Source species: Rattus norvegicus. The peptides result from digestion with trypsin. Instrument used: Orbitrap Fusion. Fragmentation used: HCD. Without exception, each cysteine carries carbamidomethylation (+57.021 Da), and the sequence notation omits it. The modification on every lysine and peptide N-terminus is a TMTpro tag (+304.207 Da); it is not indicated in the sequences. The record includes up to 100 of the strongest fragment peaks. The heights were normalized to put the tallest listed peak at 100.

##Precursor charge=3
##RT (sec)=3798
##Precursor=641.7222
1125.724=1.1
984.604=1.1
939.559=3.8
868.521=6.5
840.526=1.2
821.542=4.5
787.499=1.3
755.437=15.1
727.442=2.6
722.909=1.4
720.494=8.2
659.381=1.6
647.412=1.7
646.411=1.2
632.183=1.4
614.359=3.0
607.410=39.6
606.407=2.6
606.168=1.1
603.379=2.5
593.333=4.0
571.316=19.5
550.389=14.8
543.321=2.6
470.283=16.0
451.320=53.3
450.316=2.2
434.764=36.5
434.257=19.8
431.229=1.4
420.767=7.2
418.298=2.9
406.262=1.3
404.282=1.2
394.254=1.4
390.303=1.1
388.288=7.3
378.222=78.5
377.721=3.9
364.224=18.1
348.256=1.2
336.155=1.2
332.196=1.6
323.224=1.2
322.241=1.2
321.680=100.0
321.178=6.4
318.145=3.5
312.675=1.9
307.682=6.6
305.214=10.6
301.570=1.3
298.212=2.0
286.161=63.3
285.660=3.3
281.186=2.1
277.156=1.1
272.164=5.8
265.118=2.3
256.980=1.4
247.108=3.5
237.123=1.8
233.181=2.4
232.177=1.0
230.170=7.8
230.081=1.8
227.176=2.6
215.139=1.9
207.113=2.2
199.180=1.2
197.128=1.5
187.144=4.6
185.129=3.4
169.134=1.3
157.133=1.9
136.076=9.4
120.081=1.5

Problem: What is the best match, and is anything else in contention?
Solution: EHALLAYTLGVK
ID confidence: confident, 99%

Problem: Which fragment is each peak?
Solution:
451.320,y1+
550.389,y2+
607.410,y3+
720.494,y4+
821.542,y5+
984.604,y6+
434.257,b1+
571.316,b2+
286.161,b2++
321.680,b3++
755.437,b4+
378.222,b4++
868.521,b5+
434.764,b5++
939.559,b6+
470.283,b6++
277.156,b2-H2O++
312.675,b3-H2O++
593.333,b8-H2O++
406.262,a1+
543.321,a2+
614.359,a3+
727.442,a4+
840.526,a5+
157.133,int(AL-CO)
185.129,int(AL)
187.144,int(TL-CO)
197.128,int(TL-H2O)
199.180,int(LL-CO)
215.139,int(TL)
227.176,int(LL)
237.123,int(YT-CO)
247.108,int(YT-H2O)
265.118,int(YT)
298.212,int(ALL)
318.145,int(AYT-H2O)
336.155,int(AYT)
136.076,immonium Y
305.214,whole tag

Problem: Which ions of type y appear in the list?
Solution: y1, y2, y3, y4, y5 and y6.

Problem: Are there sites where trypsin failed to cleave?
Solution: Zero missed sites.

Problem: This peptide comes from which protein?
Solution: Elongation factor 1-alpha 1 (Eef1a1, P62630), residues 135 to 146; number of other genes with the same peptide: 4.